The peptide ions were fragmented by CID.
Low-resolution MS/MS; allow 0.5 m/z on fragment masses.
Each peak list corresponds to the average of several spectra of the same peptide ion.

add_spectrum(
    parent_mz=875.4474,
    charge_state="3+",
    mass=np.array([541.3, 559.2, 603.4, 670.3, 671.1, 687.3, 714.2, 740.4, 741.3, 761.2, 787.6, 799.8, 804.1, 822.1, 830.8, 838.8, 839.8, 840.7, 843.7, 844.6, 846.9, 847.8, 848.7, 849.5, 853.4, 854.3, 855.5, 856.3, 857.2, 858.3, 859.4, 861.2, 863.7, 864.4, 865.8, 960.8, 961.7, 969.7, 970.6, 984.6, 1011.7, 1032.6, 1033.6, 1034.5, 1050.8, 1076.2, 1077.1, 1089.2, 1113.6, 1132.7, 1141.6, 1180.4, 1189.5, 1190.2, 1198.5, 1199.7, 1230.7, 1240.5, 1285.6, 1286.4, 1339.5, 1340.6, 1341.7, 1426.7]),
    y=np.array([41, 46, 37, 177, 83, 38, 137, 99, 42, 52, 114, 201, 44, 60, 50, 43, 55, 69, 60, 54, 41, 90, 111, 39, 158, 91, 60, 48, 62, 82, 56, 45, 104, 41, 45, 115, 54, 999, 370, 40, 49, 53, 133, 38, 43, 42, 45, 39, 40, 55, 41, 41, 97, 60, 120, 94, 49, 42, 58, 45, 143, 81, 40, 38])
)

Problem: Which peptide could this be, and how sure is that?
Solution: VEDSQKPPGIFSPEEMLHELLTK 99%

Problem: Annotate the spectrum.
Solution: y5 at 603.4 | y6 at 740.4 | y7 at 853.4 | y8 at 984.6 | y9 at 1113.6 | y11 at 1339.5 | y12 at 1426.7 | y12 2+ at 714.2 | y13 2+ at 787.6 | y17 2+ at 969.7 | y18 2+ at 1033.6 | b5 at 559.2 | b6 at 687.3 | b12 at 1285.6 | y11 2+ or b6-NH3 at 670.3 | y15-H2O 2+ or y15-NH3 2+ at 863.7 | b21 2+ or y21-H2O 2+ at 1189.5 | b11 or y21 2+ at 1198.5 | y6 isotope at 741.3 | y7 isotope at 854.3 | b12 isotope at 1286.4 | y11 isotope at 1340.6